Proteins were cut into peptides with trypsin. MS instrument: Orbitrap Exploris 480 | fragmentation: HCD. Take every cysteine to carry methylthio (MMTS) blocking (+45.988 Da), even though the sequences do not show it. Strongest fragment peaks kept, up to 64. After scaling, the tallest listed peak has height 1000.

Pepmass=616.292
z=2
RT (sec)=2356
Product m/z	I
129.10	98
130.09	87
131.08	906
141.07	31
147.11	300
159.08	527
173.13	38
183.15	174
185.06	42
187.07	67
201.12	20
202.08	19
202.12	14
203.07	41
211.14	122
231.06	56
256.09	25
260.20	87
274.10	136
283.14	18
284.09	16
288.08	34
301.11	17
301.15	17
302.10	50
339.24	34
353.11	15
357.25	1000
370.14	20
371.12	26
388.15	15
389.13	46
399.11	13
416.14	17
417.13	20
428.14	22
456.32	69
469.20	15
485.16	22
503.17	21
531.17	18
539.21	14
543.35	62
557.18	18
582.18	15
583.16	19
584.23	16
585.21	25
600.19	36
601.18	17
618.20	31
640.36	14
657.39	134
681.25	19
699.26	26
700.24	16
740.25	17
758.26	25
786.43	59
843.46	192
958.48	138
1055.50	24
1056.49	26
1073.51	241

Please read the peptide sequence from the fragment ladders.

Neutral precursor mass: 1230.569 Da, from m/z 616.292 at charge 2+.

y ladder from the C-terminus, baseline water + proton = 19.018:
y1 147.11: +128.09 = K
y2 260.20: +113.09 = L/I
y3 357.25: +97.05 = P
y4 456.32: +99.07 = V
y5 543.35: +87.03 = S
y6 657.39: +114.04 = N
y7 786.43: +129.04 = E
y8 843.46: +57.03 = G
y9 958.48: +115.02 = D
y10 1073.51: +115.03 = D
From the last y ion to the whole peptide (MH+): 158.07 = a gap consistent with A + S, or G + T

Start at 1.007 (a proton) and follow the b series from the N-terminus:
b2 159.08: +158.07 = a gap consistent with A + S, or G + T
b3 274.10: +115.02 = D
b4 389.13: +115.03 = D

Together the steps give [gap 158.07]DDGENSVPLK, with each open stretch written as its mass. L = Leu or Ile.

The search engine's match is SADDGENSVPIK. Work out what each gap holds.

- SA: calculated 158.069, observed 158.07
Total: 1230.573 Da calculated, 1230.569 Da from the precursor.

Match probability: 99%
Assigned peaks: [(129.10, "y1-H2O+"), (130.09, "y1-NH3+"), (131.08, "a2+"), (141.07, "b2-H2O+"), (147.11, "y1+"), (159.08, "b2+"), (183.15, "internal PI-CO"), (187.07, "internal AD"), (202.08, "internal NS"), (203.07, "internal DD-CO"), (211.14, "internal PI"), (231.06, "internal DD"), (256.09, "b3-H2O+"), (260.20, "y2+"), (274.10, "b3+"), (283.14, "internal NSV-H2O"), (288.08, "internal DDG"), (301.11, "internal GEN"), (301.15, "internal NSV"), (302.10, "internal ADD"), (339.24, "y3-H2O+"), (357.25, "y3+"), (371.12, "b4-H2O+"), (388.15, "internal GENS"), (389.13, "b4+"), (416.14, "internal DGEN"), (417.13, "internal DDGE"), (428.14, "b5-H2O+"), (456.32, "y4+"), (543.35, "y5+"), (557.18, "b6-H2O+"), (640.36, "y6-NH3+"), (657.39, "y6+"), (758.26, "b8-H2O+"), (786.43, "y7+"), (843.46, "y8+"), (958.48, "y9+"), (1055.50, "y10-H2O+"), (1056.49, "y10-NH3+"), (1073.51, "y10+")]